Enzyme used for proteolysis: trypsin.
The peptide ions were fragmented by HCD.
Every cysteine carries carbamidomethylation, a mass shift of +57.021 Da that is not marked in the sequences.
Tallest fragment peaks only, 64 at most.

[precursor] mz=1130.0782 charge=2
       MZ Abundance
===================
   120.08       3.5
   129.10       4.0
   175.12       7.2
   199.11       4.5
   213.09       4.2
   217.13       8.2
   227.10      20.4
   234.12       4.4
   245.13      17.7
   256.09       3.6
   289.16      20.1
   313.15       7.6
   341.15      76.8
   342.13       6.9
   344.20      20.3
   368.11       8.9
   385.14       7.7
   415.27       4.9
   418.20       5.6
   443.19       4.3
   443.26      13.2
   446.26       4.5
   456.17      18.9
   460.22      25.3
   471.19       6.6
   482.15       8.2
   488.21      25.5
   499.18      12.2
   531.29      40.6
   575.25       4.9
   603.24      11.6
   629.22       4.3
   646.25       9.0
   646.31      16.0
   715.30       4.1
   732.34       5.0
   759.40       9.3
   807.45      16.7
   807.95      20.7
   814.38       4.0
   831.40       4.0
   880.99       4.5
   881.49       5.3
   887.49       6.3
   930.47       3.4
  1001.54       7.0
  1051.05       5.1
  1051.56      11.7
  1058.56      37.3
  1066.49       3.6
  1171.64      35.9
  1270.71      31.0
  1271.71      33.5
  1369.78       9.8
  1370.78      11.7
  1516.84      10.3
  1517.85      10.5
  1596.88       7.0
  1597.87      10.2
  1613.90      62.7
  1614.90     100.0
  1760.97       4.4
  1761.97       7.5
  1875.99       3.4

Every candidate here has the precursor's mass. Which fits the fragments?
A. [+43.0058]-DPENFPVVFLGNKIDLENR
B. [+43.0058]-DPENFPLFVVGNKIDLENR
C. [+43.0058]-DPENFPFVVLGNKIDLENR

Best fit: C

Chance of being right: 99%
Peaks accounted for: 120.08 is imm. F; 175.12 is y1; 199.11 is internal-PE-CO; 217.13 is internal-FP-CO; 227.10 is internal-PE; 245.13 is internal-FP; 256.09 is b2; 289.16 is y2; 341.15 is internal-PEN; 344.20 is internal-PFV; 385.14 is b3; 418.20 is y3; 443.26 is internal-PFVV; 471.19 is a4; 482.15 is b4-NH3; 488.21 is internal-PENF; 499.18 is b4; 531.29 is y4; 629.22 is b5-NH3; 646.25 is b5; 646.31 is y5; 732.34 is internal-PENFPF; 759.40 is y6; 807.45 is y14++; 807.95 is y14++ 13C; 880.99 is y15++; 881.49 is y15++ 13C; 887.49 is y7; 1001.54 is y8; 1051.05 is y18++; 1051.56 is y18++ 13C; 1058.56 is y9; 1171.64 is y10; 1270.71 is y11; 1271.71 is y11 13C; 1369.78 is y12; 1370.78 is y12 13C; 1516.84 is y13; 1517.85 is y13 13C; 1596.88 is y14-NH3; 1597.87 is y14-NH3 13C; 1613.90 is y14; 1614.90 is y14 13C; 1760.97 is y15; 1761.97 is y15 13C